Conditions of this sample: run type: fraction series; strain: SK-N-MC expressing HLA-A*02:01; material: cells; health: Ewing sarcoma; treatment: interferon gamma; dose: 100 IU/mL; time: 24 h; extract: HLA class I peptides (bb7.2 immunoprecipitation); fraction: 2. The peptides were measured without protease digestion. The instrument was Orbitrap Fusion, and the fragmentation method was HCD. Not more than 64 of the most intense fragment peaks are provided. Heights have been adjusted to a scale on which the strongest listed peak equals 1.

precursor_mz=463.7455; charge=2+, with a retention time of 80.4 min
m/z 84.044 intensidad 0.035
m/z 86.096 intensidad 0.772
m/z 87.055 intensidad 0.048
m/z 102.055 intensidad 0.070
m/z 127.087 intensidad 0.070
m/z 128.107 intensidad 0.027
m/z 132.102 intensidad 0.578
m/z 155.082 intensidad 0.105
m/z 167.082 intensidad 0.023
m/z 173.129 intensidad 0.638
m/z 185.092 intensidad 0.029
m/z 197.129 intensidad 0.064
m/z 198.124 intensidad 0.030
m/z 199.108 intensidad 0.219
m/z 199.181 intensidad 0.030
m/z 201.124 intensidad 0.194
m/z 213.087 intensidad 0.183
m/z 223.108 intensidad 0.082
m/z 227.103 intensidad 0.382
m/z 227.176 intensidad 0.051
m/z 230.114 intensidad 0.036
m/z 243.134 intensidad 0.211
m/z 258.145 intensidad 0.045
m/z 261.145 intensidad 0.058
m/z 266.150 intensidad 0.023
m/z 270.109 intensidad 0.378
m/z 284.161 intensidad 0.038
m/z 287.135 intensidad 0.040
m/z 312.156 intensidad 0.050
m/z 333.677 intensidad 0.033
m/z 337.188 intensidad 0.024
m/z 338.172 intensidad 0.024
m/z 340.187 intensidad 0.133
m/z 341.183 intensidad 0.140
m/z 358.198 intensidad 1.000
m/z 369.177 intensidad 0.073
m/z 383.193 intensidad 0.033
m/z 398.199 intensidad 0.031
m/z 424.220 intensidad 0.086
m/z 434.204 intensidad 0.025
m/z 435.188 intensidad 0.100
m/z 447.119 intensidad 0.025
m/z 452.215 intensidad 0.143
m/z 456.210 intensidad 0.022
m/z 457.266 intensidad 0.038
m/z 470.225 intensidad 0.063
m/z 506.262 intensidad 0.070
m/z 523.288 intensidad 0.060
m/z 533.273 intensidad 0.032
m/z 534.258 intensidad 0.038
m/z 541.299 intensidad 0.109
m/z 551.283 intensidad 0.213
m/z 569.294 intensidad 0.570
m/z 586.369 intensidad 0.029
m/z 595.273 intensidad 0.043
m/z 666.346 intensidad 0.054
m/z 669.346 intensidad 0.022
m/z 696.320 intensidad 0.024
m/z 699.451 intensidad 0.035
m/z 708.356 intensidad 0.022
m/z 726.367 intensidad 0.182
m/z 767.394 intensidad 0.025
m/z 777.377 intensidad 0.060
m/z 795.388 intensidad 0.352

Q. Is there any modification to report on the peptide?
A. No, nothing to report.

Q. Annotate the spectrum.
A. y(3)+ (358.198) | imm(L/I) (86.096) | a(2)+ (173.129) | y(1)+ (132.102) | b(6)+ (569.294) | internal PE (227.103) | internal GPD (270.109) | b(8)+ (795.388) | internal PE-CO (199.108) | b(6)-H2O+ (551.283) | y(2)-H2O+ (243.134) | b(2)+ (201.124) | internal PD (213.087) | y(7)+ (726.367) | b(5)-H2O+ (452.215) | y(3)-H2O+ (340.187) | a(6)+ (541.299) | internal GP (155.082) | internal GPDV (369.177) | imm(E) (102.055) | internal GP-CO (127.087) | internal VP (197.129) | b(5)+ (470.225) | b(8)-H2O+ (777.377) | y(2)+ (261.145) | b(7)+ (666.346) | internal PDV (312.156) | b(3)+ (258.145) | y(4)+ (457.266) | imm(E-H2O) (84.044) | internal LGPD (383.193) | internal PD-CO (185.092) | a(8)+ (767.394) | b(4)-H2O+ (337.188) | y(7)-H2O+ (708.356) | y(6)+ (669.346)

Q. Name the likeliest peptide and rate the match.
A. {"SLGPDVPEL": "near certain, 99%"}

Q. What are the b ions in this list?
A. b2, b3, b5, b6, b7 and b8.

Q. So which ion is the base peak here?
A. The peak at m/z 358.198 comes from y(3)+, that is, the last 3 residues (PEL), charge 1+.

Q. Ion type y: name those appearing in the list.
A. y1, y2, y3, y4, y6 and y7.